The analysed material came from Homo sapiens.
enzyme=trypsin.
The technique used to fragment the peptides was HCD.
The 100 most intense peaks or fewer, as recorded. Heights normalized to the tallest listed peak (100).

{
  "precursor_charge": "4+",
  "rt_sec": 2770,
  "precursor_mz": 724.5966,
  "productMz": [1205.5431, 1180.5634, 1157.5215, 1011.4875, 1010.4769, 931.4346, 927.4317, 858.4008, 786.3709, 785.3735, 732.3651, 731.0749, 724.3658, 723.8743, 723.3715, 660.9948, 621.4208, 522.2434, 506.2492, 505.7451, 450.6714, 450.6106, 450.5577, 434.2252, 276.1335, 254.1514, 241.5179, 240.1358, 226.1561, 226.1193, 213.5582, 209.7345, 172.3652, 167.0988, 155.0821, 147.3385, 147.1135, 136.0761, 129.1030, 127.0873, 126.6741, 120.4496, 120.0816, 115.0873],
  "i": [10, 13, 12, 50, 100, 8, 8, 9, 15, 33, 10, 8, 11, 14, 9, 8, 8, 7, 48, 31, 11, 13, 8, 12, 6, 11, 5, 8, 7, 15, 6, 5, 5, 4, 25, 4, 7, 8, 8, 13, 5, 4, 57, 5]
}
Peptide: GPVYEKPFDFPSVFQM[Oxidation]PQSTYTGEK
ID confidence: 90%
Other contenders: none
PTMs: oxidation on M16
Chemical formula: C134H191N29O41S
Explained intensity: 67%
From protein: Zinc finger protein 670 (ZNF670, Q9BS34)
Protein positions: 171-195
Assigned peaks:
  120.0816 immonium F
  127.0873 a(2)
  129.1030 y(1)-H2O
  136.0761 immonium Y
  147.1135 y(1)
  155.0821 b(2)
  226.1193 int PQ
  226.1561 a(3)
  254.1514 b(3)
  276.1335 int FQ
  434.2252 y(4)
  505.7451 y(9) 2+
  522.2434 int VFQM[Oxidation]
  732.3651 b(13) 2+
  785.3735 y(7)
  786.3709 y(7) 13C
  858.4008 y(15) 2+
  1010.4769 y(9)
  1011.4875 y(9) 13C
  1157.5215 y(10)
  1180.5634 b(10)